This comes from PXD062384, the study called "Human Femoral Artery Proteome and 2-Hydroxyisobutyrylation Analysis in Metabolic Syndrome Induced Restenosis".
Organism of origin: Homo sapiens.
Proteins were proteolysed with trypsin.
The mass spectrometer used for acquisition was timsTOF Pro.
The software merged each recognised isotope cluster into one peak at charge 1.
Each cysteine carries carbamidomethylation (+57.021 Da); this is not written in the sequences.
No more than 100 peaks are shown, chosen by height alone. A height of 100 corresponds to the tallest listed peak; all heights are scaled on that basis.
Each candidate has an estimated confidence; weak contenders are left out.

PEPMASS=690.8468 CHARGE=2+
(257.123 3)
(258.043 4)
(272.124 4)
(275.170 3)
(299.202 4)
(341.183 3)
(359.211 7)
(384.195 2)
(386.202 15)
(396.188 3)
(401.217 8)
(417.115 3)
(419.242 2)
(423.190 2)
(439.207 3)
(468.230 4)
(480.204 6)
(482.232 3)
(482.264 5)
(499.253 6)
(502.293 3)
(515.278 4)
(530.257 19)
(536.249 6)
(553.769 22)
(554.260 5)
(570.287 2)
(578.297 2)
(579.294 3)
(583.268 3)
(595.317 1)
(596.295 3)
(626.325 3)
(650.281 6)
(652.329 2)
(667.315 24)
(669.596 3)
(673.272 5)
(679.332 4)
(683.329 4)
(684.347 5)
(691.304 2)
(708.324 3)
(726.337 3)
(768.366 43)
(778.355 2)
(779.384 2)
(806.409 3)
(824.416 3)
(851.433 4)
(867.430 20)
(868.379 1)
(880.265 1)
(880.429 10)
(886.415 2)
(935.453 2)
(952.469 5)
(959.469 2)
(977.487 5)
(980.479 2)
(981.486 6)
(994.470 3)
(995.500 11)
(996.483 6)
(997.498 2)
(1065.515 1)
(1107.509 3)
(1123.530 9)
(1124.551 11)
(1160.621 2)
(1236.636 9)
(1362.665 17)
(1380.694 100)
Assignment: GSIQQVTHEPER (prob. 99%)
Mods: none | Monoisotopic mass: 1379.6793 Da | Precursor mass error: -0.2 ppm | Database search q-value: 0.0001 | From protein: Meteorin-like protein (METRNL, Q641Q3) | Protein positions: 209-220 | Taxon: Homo sapiens | Measured neutral mass: 1379.679 Da
Annotated peaks:
401.217,y3+
530.257,y4+
667.315,y5+
768.366,y6+
867.430,y7+
995.500,y8+
1123.530,y9+
1236.636,y10+
386.202,b4+
851.433,b8+
980.479,b9+
384.195,y3-NH3+
650.281,y5-NH3+
977.487,y8-H2O+
553.769,y9-NH3++
595.317,b6-H2O+
596.295,b6-NH3+
482.232,b9-NH3++
1380.694,precursor+
257.123,int QQ